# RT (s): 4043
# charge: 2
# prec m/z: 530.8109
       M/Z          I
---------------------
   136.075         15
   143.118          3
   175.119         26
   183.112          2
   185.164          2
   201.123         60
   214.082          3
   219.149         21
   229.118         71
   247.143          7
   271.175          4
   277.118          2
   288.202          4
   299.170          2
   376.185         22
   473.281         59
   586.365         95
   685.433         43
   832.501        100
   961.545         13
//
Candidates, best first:
1. VEFVLGQIR 99%
PTMs: none; Formula: C49H81N13O13; Bond coverage: 7 of 8; Observed mass: 1059.607 Da; Termini: one end was not made by the enzyme; Residues the ladder does not order: G6-Q7
Fragment annotation: y(7) 832.50 | y(5) 586.37 | b(2) 229.12 | a(2) 201.12 | y(4) 473.28 | y(6) 685.43 | y(1) 175.12 | b(3) 376.19 | int(FV-CO) 219.15 | y(8) 961.55 | int(FV) 247.14 | y(2) 288.20 | y(2)-NH3 271.18 | int(LGQ) 299.17 | int(EF) 277.12

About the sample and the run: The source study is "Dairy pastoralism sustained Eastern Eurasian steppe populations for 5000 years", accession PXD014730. Proteins were cut into peptides with trypsin. The instrument was Q Exactive.